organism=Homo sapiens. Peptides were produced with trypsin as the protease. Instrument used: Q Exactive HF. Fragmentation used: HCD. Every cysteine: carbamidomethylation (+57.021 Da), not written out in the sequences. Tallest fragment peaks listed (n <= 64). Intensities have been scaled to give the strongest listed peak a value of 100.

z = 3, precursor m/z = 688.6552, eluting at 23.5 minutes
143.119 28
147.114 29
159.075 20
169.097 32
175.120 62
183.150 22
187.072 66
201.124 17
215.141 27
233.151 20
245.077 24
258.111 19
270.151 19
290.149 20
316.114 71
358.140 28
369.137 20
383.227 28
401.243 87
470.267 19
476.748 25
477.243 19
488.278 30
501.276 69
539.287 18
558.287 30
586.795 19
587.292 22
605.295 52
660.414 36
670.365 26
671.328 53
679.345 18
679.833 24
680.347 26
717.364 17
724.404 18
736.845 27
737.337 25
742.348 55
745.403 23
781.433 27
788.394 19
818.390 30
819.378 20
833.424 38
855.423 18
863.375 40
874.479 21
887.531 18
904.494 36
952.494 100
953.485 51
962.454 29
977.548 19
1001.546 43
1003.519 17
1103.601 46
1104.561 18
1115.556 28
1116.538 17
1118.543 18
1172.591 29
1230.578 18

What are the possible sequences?
- ADELYNQDYPIHSVEDR: 0.99

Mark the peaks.
159.075 (a2); 175.120 (y1); 187.072 (b2); 290.149 (y2); 316.114 (b3); 358.140 (int NQD); 476.748 (y8 2+); 558.287 (y9 2+); 587.292 (y5-H2O); 605.295 (y5); 679.833 (y11 2+); 736.845 (y12 2+); 742.348 (y6); 818.390 (y13 2+); 855.423 (y7); 952.494 (y8); 1115.556 (y9); 1230.578 (y10)

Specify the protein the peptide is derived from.
Glycine amidinotransferase, mitochondrial (GATM, P50440), residues 219 to 235.

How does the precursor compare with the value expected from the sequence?
The calculated m/z is 688.6483, so the error is +10.0 ppm.

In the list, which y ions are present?
y1, y2, y5, y6, y7, y8, y9, y10, y11, y12 and y13.

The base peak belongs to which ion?
m/z 952.494 represents y8, namely the last 8 residues (PIHSVEDR), charge 1+.